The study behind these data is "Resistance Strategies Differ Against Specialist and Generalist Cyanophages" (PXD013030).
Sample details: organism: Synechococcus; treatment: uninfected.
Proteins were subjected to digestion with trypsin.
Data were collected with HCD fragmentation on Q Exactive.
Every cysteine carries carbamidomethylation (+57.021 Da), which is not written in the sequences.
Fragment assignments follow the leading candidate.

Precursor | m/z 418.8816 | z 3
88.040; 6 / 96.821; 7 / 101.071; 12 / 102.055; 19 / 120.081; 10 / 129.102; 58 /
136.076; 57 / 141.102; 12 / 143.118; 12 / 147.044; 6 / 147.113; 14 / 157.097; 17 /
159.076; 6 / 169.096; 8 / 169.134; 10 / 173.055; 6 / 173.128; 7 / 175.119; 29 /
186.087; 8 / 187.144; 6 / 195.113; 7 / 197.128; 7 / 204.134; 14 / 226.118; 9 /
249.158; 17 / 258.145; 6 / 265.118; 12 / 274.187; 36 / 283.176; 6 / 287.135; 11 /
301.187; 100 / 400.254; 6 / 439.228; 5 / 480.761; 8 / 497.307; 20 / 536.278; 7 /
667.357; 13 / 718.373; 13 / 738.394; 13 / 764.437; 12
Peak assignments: 147.11 y1 +K; 204.13 y2 +G; 301.19 y3 +P; 400.25 y4 +V; 497.31 y5 +P; 249.16 y5²⁺; 157.10 b2 +GV; 258.15 b3 +T; 283.18 y3-H2O; 129.10 a2; 287.14 int. TGQ; 88.04 immonium D; 101.07 immonium Q; 102.06 immonium E
Best match: GVTGQADEPVPGK, very strong, 99%
Mods: none
Chemical formula: C53H87N15O20
Precursor error: -1.8 ppm
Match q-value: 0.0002
Measured neutral mass: 1253.623 Da